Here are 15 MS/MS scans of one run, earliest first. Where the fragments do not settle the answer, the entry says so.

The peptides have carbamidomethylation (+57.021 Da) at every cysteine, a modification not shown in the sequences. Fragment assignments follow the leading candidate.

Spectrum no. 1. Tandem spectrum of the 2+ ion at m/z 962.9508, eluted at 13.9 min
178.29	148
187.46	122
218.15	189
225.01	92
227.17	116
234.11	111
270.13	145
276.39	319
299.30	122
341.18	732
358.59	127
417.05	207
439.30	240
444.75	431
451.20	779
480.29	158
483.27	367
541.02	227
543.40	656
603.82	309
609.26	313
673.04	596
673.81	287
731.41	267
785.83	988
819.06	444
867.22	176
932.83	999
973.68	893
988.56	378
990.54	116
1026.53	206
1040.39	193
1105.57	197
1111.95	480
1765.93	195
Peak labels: no assignments
Candidate peptides: unassigned

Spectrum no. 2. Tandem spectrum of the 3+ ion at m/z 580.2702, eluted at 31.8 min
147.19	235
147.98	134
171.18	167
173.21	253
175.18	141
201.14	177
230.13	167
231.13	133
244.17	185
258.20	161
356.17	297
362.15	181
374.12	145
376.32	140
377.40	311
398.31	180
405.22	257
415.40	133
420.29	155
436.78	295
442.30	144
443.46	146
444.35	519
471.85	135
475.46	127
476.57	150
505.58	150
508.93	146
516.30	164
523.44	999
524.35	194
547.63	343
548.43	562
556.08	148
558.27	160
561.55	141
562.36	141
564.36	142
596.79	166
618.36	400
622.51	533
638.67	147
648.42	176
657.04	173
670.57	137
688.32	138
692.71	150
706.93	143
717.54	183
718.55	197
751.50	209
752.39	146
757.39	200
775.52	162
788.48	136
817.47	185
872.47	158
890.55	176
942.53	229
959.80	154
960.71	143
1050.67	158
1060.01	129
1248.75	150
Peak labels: y1 = 147.19 | y3 = 376.32 | y4 = 523.44 | y5 = 622.51 | y6 = 751.50 | y10²⁺ = 648.42 | y9-H3PO4 = 1050.67 | y11-H3PO4²⁺ = 657.04 | b4 or b7²⁺ = 444.35 | precursor-H3PO4³⁺ = 547.63 | y4+i = 524.35
Candidate peptides:
#1 KTVDM(+15.99)ES(+79.97)TEVFTKK (65%)
#2 KTVDM(+15.99)EST(+79.97)EVFTKK (20%)

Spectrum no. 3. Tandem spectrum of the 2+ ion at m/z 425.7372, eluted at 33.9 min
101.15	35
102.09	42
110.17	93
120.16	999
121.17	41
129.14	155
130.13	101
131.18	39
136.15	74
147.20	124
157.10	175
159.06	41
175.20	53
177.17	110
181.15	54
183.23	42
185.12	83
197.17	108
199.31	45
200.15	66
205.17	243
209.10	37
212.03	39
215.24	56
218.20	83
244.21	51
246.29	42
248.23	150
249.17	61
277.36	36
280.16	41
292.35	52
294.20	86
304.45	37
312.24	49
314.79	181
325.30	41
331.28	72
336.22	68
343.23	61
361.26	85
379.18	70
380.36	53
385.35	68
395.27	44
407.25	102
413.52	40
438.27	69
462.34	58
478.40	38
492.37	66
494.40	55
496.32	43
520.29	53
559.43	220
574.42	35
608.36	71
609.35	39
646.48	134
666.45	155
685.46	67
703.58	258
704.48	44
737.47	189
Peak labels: y1 = 147.20 | y2 = 248.23 | y3 = 361.26 | y5 = 559.43 | y6 = 646.48 | y7 = 703.58 | b2 = 205.17 | b3 = 292.35 | b7 = 704.48 | y1-H2O = 129.14 | y6-H2O²⁺ = 314.79 | y7-H2O = 685.46 | a2 = 177.17
Candidate peptides:
#1 FGSPTITK (98%)
Explained intensity: 30%
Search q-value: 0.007

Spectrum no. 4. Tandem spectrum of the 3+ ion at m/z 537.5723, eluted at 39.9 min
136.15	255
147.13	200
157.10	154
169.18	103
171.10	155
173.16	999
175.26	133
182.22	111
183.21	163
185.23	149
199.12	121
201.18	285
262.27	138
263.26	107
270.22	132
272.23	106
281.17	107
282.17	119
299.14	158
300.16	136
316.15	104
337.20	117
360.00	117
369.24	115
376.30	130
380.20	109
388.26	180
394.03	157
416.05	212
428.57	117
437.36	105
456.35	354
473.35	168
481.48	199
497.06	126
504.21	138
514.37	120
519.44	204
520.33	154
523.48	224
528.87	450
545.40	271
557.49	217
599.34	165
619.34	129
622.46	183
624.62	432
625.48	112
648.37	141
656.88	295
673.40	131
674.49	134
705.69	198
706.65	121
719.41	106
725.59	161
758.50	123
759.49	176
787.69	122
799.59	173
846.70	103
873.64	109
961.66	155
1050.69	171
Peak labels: y1 = 147.13 | y3 = 376.30 | y4 = 523.48 | y4²⁺ = 262.27 | y5 = 622.46 | y10²⁺ = 648.37 | b2 = 201.18 | b3 = 316.15 | b6²⁺ = 380.20 | y10-H3PO4²⁺ = 599.34 | y11-H3PO4²⁺ = 656.88 | b2-H2O = 183.21 | a2 = 173.16
Candidate peptides:
#1 TVDM(+15.99)ES(+79.97)TEVFTKK (70%)
#2 TVDM(+15.99)EST(+79.97)EVFTKK (25%)

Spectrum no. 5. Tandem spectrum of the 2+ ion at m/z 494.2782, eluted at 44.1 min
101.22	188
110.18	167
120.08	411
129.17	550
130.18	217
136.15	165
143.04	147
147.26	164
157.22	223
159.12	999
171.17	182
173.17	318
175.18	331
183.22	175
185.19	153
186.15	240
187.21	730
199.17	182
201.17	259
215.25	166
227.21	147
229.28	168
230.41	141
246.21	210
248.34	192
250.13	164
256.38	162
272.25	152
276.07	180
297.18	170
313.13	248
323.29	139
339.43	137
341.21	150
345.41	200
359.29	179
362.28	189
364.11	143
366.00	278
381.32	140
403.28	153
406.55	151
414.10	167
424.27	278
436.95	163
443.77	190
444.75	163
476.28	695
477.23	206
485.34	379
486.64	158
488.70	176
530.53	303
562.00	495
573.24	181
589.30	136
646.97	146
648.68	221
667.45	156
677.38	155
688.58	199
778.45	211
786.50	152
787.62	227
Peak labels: y1 = 175.18 | y5 = 573.24 | y6 = 688.58 | y7 = 787.62 | b2 = 201.17 | y1-H2O = 157.22 | b2-H2O = 183.22 | a2 = 173.17 | a3 = 272.25 | precursor-H2O²⁺ = 485.34
Candidate peptides:
#1 VTVDGEIVR (55%)
#2 VSIDDVIAR (5%)

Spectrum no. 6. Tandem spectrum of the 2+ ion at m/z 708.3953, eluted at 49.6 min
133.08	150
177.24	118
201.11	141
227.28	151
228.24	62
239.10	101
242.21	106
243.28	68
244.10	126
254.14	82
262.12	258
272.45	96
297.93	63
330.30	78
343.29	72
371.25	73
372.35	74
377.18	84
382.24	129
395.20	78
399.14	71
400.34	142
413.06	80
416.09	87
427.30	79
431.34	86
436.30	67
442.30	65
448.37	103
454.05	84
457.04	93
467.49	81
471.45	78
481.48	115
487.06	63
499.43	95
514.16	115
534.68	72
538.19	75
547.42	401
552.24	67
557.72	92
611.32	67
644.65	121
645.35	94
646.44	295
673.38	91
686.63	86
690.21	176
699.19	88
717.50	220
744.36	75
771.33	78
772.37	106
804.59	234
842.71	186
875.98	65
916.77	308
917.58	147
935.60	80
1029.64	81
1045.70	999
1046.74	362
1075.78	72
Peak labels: no assignments
Candidate peptides: no confident match

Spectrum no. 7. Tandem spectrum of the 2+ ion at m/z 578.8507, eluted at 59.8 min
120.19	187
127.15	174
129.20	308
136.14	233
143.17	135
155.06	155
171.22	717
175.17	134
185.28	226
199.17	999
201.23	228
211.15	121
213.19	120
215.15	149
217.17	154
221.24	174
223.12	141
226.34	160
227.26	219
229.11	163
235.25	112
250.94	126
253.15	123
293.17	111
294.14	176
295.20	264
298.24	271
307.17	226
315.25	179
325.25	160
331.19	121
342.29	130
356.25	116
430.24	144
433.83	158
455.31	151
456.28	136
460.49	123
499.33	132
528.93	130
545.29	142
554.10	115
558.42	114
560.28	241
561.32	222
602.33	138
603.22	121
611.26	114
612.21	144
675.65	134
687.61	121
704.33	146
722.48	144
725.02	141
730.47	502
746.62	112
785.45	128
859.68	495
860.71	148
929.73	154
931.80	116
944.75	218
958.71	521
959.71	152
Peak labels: y7 = 730.47 | y8 = 859.68 | y8²⁺ = 430.24 | y9 = 958.71 | b2 = 199.17 | b3 = 298.24 | y1-H2O = 129.20 | a2 = 171.22 | y8+i = 860.71 | y9+i = 959.71
Candidate peptides:
#1 VVVEGVNVITK (60%)

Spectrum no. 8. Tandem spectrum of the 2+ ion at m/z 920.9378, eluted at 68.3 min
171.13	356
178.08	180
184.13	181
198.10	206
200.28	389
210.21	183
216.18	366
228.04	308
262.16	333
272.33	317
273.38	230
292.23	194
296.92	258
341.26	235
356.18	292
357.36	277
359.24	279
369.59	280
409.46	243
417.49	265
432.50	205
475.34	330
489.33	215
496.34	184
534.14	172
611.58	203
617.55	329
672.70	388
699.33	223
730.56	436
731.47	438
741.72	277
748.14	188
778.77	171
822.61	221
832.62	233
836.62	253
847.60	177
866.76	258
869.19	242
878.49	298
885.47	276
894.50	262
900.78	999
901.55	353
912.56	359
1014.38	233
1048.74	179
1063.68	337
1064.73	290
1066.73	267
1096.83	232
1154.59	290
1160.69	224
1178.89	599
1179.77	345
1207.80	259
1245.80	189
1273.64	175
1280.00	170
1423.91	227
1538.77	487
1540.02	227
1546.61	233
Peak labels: no assignments
Candidate peptides: no confident match

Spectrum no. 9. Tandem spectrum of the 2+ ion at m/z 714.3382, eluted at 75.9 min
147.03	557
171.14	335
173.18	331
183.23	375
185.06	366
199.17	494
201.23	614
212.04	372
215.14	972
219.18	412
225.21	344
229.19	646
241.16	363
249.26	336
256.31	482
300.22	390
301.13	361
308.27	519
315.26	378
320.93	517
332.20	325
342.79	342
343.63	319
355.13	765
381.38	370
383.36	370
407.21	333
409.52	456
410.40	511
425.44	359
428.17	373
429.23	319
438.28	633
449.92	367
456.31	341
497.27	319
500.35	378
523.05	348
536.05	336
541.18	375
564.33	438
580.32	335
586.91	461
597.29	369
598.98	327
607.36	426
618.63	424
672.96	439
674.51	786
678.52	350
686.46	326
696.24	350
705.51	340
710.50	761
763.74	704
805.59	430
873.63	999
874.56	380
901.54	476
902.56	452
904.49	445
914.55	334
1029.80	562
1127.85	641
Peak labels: no assignments
Candidate peptides: unknown

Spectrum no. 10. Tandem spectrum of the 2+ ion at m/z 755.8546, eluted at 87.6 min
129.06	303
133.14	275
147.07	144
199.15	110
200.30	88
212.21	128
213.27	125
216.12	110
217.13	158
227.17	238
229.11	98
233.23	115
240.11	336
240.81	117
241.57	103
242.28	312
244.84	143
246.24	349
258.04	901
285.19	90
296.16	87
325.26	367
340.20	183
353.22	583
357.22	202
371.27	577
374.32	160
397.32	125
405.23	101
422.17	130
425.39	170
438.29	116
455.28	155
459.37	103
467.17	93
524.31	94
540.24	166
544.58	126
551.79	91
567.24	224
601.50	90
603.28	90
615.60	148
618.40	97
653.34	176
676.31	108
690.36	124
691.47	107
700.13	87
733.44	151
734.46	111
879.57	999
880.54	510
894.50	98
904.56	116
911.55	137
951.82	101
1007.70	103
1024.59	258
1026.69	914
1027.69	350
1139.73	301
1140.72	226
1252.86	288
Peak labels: no assignments
Candidate peptides: unidentified

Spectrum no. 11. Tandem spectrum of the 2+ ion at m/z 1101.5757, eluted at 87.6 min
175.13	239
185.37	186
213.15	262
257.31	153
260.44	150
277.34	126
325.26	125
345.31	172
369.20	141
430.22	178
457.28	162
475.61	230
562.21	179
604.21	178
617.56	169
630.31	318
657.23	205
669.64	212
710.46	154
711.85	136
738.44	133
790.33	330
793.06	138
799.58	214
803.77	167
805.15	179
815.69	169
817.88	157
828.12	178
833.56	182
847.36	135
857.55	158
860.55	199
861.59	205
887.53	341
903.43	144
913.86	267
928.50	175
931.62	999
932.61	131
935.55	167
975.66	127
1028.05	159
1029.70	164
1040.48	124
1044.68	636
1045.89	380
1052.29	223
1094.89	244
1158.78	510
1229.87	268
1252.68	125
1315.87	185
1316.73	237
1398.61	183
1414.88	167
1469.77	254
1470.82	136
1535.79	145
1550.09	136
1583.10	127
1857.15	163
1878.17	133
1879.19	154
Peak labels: y1 = 175.13 | y5 = 710.46 | y9 = 1158.78 | y10 = 1229.87 | y11 = 1316.73 | b4 = 369.20 | b11 = 1044.68 | b8 or b16²⁺ = 815.69
Candidate peptides:
#1 AVVVACNTASAFSLTHLRER (55%)

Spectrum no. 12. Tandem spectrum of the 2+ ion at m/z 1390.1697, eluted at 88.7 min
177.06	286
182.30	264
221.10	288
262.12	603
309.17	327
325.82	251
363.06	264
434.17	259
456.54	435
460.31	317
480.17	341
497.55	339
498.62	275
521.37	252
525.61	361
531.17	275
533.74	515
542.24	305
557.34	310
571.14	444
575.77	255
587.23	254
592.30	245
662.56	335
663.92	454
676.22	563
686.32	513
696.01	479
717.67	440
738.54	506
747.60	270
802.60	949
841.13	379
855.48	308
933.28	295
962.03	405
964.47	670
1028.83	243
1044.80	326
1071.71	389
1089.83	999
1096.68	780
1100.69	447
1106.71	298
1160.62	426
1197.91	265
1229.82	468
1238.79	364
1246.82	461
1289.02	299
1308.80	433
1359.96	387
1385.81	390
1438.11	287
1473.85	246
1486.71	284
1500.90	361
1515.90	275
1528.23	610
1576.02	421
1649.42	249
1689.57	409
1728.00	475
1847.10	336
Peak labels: no assignments
Candidate peptides: none found

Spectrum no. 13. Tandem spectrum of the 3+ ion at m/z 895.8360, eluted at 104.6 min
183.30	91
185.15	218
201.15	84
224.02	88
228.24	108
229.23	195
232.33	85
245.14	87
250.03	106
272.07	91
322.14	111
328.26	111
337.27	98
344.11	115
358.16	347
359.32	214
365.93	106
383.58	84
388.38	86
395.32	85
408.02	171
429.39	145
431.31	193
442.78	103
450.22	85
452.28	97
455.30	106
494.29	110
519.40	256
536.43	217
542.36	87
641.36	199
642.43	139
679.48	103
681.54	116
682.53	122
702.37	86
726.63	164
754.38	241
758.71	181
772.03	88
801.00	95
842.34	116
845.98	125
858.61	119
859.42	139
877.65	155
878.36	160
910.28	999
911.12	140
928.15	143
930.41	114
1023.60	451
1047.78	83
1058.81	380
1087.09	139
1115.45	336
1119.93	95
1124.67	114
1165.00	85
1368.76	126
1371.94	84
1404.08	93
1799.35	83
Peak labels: y3 = 431.31 | y8²⁺ = 442.78 | y17²⁺ = 910.28 | y19³⁺ = 682.53 | y20²⁺ = 1058.81 | y21²⁺ = 1115.45 | y22²⁺ = 1165.00 | b3 = 358.16 | b6 = 641.36 | b7 = 754.38 | a2 = 201.15 | a5 = 542.36 | b2 or b4²⁺ = 229.23
Candidate peptides:
#1 LDEVIALLPGAERPTILPLAGDQQR (90%)
Explained intensity: 34%
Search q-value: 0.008

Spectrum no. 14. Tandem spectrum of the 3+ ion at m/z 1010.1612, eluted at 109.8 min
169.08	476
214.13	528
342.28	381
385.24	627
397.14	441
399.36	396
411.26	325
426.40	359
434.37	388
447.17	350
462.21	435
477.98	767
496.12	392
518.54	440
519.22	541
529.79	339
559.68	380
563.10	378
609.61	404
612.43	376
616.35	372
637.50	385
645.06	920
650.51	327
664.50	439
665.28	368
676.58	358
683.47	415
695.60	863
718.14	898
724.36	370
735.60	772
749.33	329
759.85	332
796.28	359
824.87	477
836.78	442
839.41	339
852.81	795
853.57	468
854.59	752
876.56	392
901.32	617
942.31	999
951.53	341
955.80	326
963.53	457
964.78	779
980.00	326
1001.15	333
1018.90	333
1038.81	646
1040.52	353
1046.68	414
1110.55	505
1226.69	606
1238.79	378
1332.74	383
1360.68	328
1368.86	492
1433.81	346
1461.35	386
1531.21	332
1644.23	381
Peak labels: no assignments
Candidate peptides: unassigned

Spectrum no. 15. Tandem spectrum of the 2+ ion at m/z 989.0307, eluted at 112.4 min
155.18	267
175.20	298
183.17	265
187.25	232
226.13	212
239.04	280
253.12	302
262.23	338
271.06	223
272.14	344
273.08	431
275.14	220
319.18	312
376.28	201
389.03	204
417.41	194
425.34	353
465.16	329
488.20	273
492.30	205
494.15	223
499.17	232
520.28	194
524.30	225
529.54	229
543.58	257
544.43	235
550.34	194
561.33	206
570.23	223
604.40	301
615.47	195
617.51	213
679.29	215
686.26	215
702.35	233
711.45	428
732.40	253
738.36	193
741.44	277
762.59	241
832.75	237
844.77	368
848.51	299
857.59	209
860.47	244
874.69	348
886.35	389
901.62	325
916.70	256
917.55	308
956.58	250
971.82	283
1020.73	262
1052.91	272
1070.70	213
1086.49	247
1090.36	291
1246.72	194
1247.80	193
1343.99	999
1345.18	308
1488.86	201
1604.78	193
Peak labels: no assignments
Candidate peptides: none found

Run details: The protease used was trypsin. The experiment used HCD for fragmentation. The fragment scans are low resolution (about ±0.5 m/z).